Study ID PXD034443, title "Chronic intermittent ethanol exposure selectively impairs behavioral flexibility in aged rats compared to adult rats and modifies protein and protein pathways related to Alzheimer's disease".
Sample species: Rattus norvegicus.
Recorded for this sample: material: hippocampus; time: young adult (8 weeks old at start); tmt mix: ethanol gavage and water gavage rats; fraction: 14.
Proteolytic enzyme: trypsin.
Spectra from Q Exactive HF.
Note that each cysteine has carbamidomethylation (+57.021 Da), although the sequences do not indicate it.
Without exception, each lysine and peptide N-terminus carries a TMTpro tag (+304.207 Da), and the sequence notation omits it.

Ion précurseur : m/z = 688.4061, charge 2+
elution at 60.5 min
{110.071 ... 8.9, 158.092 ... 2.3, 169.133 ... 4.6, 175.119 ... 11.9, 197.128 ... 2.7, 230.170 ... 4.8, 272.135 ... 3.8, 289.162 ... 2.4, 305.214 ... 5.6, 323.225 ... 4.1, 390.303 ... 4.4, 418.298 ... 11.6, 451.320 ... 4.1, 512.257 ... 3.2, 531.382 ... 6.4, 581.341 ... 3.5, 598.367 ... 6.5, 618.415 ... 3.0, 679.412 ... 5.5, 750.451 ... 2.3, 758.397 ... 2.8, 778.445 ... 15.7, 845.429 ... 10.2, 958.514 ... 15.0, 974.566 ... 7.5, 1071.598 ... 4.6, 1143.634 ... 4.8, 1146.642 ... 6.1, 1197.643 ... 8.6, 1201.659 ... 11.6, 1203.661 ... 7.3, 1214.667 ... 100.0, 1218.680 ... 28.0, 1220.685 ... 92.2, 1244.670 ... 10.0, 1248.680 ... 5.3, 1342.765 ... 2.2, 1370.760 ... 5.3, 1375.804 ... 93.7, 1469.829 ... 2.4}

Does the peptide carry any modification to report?
No, none.

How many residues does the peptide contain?
Its length is 9 residues.

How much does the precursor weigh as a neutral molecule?
Taking the proton mass 1.00728 off the m/z and then multiplying by 2 gives 1374.798 Da.

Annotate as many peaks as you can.
158.092 = y1-NH3, 175.119 = y1, 272.135 = y2-NH3, 289.162 = y2, 305.214 = intact tag, 390.303 = a1, 418.298 = b1, 531.382 = b2, 581.341 = y5-NH3, 598.367 = y5, 618.415 = b3, 750.451 = a4, 758.397 = y6, 778.445 = b4, 845.429 = y7, 958.514 = y8, 974.566 = b6, 1375.804 = prec

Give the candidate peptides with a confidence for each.
LISCPVINR
Posterior probability: 99%
Other candidates: none